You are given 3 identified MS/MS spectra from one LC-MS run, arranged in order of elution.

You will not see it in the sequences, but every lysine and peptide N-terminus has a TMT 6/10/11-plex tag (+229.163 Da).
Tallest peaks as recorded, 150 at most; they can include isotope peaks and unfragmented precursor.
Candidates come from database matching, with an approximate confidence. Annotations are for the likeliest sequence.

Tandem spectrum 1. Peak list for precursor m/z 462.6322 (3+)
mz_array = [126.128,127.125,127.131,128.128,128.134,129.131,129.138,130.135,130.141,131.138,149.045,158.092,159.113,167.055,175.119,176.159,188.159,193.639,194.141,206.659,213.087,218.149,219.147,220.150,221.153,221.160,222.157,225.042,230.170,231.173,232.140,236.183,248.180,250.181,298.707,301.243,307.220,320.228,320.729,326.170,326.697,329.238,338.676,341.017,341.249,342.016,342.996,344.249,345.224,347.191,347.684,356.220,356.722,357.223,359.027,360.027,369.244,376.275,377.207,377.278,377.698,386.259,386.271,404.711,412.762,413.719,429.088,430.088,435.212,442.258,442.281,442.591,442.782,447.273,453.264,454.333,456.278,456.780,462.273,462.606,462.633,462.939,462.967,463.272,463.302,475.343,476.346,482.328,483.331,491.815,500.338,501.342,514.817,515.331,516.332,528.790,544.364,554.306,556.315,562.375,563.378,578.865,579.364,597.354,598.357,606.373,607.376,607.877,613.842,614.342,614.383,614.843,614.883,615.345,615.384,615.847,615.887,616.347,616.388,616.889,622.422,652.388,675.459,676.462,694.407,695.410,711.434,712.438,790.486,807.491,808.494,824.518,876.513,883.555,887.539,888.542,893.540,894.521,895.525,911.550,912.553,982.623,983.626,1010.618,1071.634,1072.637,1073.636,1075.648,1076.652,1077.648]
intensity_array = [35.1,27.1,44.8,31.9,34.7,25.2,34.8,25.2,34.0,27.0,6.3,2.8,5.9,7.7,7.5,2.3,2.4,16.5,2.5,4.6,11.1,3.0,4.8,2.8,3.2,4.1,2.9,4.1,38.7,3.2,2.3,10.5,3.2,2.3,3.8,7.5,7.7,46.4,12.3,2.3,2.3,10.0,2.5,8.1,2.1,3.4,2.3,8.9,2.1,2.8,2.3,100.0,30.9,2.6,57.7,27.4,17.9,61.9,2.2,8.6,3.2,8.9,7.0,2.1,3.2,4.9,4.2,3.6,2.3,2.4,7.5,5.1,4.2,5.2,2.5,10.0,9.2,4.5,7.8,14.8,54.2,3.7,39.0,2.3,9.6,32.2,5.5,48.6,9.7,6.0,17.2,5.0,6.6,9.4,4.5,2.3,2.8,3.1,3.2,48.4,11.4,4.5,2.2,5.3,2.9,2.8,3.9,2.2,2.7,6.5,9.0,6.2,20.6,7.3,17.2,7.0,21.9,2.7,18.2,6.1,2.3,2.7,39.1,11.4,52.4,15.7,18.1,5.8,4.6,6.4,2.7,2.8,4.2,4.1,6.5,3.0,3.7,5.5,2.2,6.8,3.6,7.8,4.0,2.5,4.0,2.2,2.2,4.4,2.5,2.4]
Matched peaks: b4++ (356.220); y1 (376.275); precursor+++ (462.633); b4-NH3 (694.407); b2-NH3 (482.328); y3 (562.375); reporter (127.131); y4 (675.459); precursor+++ M+1 (462.967); cleaved tag (230.170); reporter (126.128); reporter (129.138); reporter (128.134); reporter (130.141); y2 (475.343); reporter (128.128); b4++ M+1 (356.722); reporter (127.125); reporter (131.138); reporter (130.135); reporter (129.131); b4 (711.434); b1++ (193.639); b4-NH3 M+1 (695.410); y3 M+1 (563.378); y4 M+1 (676.462); internal PD (213.087); b2-NH3 M+1 (483.331); precursor+++ M+2 (463.302); b6++ (456.278); y1 M+1 (377.278); a7 (982.623); b1 (386.271); b6 (911.550); y6 (887.539); b5-NH3 (807.491); b4 M+1 (712.438); b6-NH3 (894.521); y2 M+1 (476.346); b6-H2O++ (447.273); y5 (790.486); b6++ M+1 (456.780); a6 (883.555); a7 M+1 (983.626); b3++ (298.707); b6-H2O (893.540); b6 M+1 (912.553); b5++ (412.762); cleaved tag M+1 (231.173); y6 M+1 (888.542); b5 (824.518); y3-H2O (544.364); b5-NH3 M+1 (808.494); b4++ M+2 (357.223); b7 (1010.618); b1++ M+1 (194.141); b2++ (250.181); internal LPD (326.170); b6-NH3 M+1 (895.525)
Candidates:
1. RLPDLSVK (confidence 0.99)

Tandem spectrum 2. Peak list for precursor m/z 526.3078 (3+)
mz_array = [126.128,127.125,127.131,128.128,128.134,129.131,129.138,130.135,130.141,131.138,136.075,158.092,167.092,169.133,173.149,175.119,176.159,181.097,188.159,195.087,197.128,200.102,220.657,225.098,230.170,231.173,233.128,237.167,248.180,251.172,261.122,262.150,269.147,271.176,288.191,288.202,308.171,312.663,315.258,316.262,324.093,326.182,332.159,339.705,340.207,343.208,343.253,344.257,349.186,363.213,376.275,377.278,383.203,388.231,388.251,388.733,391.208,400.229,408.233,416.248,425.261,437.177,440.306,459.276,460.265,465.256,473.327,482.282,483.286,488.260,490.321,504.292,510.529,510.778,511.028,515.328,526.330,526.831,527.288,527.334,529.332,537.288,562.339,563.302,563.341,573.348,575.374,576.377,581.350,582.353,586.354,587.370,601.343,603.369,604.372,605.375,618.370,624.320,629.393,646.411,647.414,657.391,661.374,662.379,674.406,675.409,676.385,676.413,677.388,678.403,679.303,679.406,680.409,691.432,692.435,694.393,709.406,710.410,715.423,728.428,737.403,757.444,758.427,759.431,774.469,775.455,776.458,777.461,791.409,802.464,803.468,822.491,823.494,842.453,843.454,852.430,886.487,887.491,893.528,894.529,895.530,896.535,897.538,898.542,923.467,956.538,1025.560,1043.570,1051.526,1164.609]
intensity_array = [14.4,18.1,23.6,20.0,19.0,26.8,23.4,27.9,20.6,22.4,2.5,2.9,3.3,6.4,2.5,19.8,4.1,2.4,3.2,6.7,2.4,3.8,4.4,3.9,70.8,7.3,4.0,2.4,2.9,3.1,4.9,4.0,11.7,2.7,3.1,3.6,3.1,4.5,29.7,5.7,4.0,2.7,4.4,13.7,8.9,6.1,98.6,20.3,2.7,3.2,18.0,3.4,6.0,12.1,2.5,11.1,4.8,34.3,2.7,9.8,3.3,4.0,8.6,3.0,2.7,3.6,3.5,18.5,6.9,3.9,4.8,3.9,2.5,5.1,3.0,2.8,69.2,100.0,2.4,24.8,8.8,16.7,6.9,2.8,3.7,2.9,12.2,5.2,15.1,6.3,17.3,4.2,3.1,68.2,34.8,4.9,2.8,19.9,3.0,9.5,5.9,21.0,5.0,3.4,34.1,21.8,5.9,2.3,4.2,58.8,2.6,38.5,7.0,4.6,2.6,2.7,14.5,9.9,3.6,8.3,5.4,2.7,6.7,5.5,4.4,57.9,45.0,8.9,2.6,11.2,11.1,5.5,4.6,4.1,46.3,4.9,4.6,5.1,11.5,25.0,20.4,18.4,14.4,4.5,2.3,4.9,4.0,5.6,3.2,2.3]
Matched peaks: b1 (343.253); cleaved tag (230.170); b3 (603.369); y6 (678.403); y7 (775.455); y7 M+1 (776.458); y6 M+1 (679.406); b3 M+1 (604.372); b4 (674.406); a1 (315.258); reporter (130.135); reporter (129.131); reporter (127.131); reporter (129.138); reporter (131.138); b4 M+1 (675.409); reporter (130.141); b1 M+1 (344.257); reporter (128.128); y1 (175.119); reporter (128.134); y4 (482.282); reporter (127.125); y5 (581.350); reporter (126.128); y6++ (339.705); a3 (575.374); y7++ (388.231); b5 (802.464); b5 M+1 (803.468); y7++ M+1 (388.733); a4 (646.411); y7 M+2 (777.461); y6++ M+1 (340.207); b2 (440.306); cleaved tag M+1 (231.173); y6 M+2 (680.409); y4 M+1 (483.286); y7-NH3 (758.427); internal GH (195.087); internal PV-CO (169.133); y5 M+1 (582.353); a4 M+1 (647.414); a1 M+1 (316.262); y7-NH3 M+1 (759.431); a3 M+1 (576.377); y8-NH3 M+1 (887.491); y6-NH3 (661.374); b3 M+2 (605.375); internal PY (261.122); internal PVGH (391.208); y8-NH3 (886.487); internal PYA (332.159); a5 (774.469); internal PY-CO (233.128); internal PVGHL (504.292); internal PPVGH (488.260); internal AQ (200.102); y2 (288.202); y4-NH3 (465.256); y6-NH3 M+1 (662.379); y3 (425.261); internal GH-CO (167.092); internal GHL (308.171); internal PPVGHL (601.343); y1-NH3 (158.092); y2-NH3 (271.176); y3-NH3 (408.233); imm(Y) (136.075); internal PV (197.128); b4 M+2 (676.413)
Candidates:
1. IPYAQPPVGHLR (confidence 0.99)
Further peaks fit a co-eluting peptide: WLGAADLSHGPAR [z=3] - y3 (343.208); y4 (400.229); b2 (529.332); y5 (537.288); b3 (586.354); y6 (624.320); b4 (657.391); b5 (728.428); y7 (737.403); b6 (843.454); y8 (852.430); y9 (923.467); b7 (956.538); b8 (1043.570); y11 (1051.526); y12 (1164.609)

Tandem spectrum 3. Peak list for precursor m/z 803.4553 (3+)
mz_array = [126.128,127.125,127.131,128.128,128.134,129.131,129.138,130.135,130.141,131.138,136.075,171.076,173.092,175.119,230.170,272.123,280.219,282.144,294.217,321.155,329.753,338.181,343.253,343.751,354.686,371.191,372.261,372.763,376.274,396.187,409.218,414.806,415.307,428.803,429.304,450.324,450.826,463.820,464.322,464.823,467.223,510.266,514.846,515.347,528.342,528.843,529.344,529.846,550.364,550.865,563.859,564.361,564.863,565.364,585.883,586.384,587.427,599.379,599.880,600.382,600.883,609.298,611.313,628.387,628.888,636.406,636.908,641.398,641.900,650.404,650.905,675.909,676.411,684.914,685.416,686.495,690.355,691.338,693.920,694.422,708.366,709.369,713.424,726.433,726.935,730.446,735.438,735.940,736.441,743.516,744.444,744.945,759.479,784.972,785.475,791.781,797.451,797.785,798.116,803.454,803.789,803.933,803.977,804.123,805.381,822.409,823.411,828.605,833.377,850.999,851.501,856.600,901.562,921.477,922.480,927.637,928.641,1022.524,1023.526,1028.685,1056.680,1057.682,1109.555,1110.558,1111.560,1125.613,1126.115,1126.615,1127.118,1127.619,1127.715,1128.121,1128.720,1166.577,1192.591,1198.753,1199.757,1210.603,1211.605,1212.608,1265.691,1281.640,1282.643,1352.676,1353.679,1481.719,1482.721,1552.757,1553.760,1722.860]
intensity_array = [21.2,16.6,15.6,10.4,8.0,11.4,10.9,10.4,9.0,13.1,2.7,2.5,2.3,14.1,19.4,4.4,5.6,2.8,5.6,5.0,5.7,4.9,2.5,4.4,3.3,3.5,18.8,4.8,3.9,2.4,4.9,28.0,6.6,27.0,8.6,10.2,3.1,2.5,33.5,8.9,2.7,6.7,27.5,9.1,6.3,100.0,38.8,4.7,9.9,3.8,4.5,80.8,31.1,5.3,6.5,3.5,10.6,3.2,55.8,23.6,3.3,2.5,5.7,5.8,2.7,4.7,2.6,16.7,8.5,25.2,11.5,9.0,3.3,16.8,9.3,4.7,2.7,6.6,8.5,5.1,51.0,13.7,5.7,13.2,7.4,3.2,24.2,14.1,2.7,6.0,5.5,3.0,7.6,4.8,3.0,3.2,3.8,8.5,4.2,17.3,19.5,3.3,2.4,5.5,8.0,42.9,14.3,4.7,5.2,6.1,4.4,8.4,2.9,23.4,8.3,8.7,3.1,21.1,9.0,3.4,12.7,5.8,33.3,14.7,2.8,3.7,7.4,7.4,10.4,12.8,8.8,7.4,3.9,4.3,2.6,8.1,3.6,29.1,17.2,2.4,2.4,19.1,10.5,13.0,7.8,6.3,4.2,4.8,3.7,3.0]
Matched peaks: b6++ (528.843); b7++ (564.361); b8++ (599.880); y6 (708.366); y7 (822.409); b6++ M+1 (529.344); b5++ (464.322); y10 (1109.555); b7++ M+1 (564.863); y11 (1210.603); b4++ (428.803); b9++ (650.404); b11-H2O++ (735.438); b8++ M+1 (600.382); y8 (921.477); reporter (126.128); y9 (1022.524); precursor+++ M+1 (803.789); cleaved tag (230.170); y12 (1281.640); b3++ (372.261); precursor+++ (803.454); y11 M+1 (1211.605); b10-H2O++ (684.914); b9-H2O++ (641.398); reporter (127.125); reporter (127.131); y10 M+1 (1110.558); y7 M+1 (823.411); b11-H2O++ M+1 (735.940); y1 (175.119); y6 M+1 (709.369); reporter (131.138); y13 (1352.676); b6 (1056.680); b9++ M+1 (650.905); reporter (129.131); reporter (129.138); b1 (587.427); y12 M+1 (1282.643); reporter (130.135); reporter (128.128); b10-H2O++ M+1 (685.416); reporter (130.141); y9 M+1 (1023.526); b5++ M+1 (464.823); b7 (1127.715); b5 (927.637); b4++ M+1 (429.304); b10++ (693.920); precursor-NH3+++ (797.785); b9-H2O++ M+1 (641.900); b4 (856.600); y8 M+1 (922.480); b8 (1198.753); y7-NH3 (805.381); reporter (128.134); y13 M+1 (1353.679); y4 (510.266); y6-NH3 (691.338); y14 (1481.719); b13++ (850.999); b3 (743.516); b6 M+1 (1057.682); y5 (611.313); b1++ (294.217); b11++ (744.444); precursor+++ M+2 (804.123); b7++ M+2 (565.364); b10++ M+1 (694.422); y2-NH3 (321.155); y3 (409.218); y2 (338.181); b3++ M+1 (372.763); b12-H2O++ (784.972); y15 (1552.757); b6++ M+2 (529.846); b2 (686.495); a4 (828.605); b2++ (343.751); internal AEA (272.123); b13++ M+1 (851.501); y14 M+1 (1482.721); precursor-NH3+++ M+1 (798.116); b7 M+1 (1128.720); precursor-H2O+++ (797.451); y15 M+1 (1553.760); b8 M+1 (1199.757); internal GLAE (371.191); a6 (1028.685); y6++ (354.686); b8++ M+2 (600.883); b5 M+1 (928.641); b11++ M+1 (744.945); y17 (1722.860); b12-H2O++ M+1 (785.475); y10 M+2 (1111.560); imm(Y) (136.075); b11-H2O++ M+2 (736.441); y6-H2O (690.355); y11-H2O (1192.591); y11 M+2 (1212.608); internal AT (173.092)
Candidates:
1. KVGLAEAATSTVNPTTAYR (confidence 0.99)

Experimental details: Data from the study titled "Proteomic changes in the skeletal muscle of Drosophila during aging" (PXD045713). Sampled organism(s): Drosophila melanogaster. The sample: run type: fraction series; strain: w1118; material: thorax (skeletal muscle), male; mixed conditions: age 1 week and 8 weeks; fraction: 5. The peptides come from proteins digested with trypsin. Precursors were fragmented using HCD; instrument: Orbitrap Fusion.